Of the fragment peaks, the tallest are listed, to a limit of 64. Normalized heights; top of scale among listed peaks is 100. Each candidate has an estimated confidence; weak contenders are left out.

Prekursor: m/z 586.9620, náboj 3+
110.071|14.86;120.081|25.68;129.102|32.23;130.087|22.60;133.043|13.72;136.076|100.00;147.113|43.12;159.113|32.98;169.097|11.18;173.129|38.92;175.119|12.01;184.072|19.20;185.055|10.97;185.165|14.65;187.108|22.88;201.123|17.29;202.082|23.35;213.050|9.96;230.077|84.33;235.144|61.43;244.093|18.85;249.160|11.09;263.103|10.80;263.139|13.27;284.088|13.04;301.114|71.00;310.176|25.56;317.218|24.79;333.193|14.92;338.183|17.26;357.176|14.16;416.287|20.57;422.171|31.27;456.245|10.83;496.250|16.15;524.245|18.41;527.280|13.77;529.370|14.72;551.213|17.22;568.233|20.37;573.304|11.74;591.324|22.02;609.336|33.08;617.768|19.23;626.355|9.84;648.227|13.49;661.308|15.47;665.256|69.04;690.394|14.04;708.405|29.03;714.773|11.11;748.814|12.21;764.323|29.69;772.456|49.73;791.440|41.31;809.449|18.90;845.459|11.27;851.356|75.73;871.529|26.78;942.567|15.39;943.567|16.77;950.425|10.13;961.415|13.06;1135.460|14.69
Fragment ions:
| m/z | ion |
|---|---|
| 851.356 | y(7) |
| 665.256 | y(5) |
| 147.113 | y(1) |
| 791.440 | b(8)-18 |
| 173.129 | a(2) |
| 609.336 | b(6) |
| 129.102 | y(1)-18 |
| 422.171 | y(3) |
| 764.323 | y(6) |
| 708.405 | b(7) |
| 130.087 | y(1)-17 |
| 591.324 | b(6)-18 |
| 809.449 | b(8) |
| 201.123 | b(2) |
| 551.213 | y(4) |
| 496.250 | b(5) |
| 110.071 | immonium H |
| 690.394 | b(7)-18 |
| 133.043 | immonium C(cam) |
| 648.227 | y(5)-17 |
| 950.425 | y(8) |
Candidate sequences: {"SLGHTLVTVSVNEC(cam)DK": "firm"}
Modifications: carbamidomethylation on C14; Elemental formula: C73H123N21O27S; Calculated mass: 1757.8618 Da; Precursor mass error: +1.3 ppm; Bond coverage: 11 of 15; Protein's organism: Homo sapiens; Order taken from the database: S1-L2, G3-T5, C14-D15

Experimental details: Sample origin: Homo sapiens. The sample: material: ejaculated spermatozoa. Digestion enzyme: trypsin. Note that fragmentation was by HCD.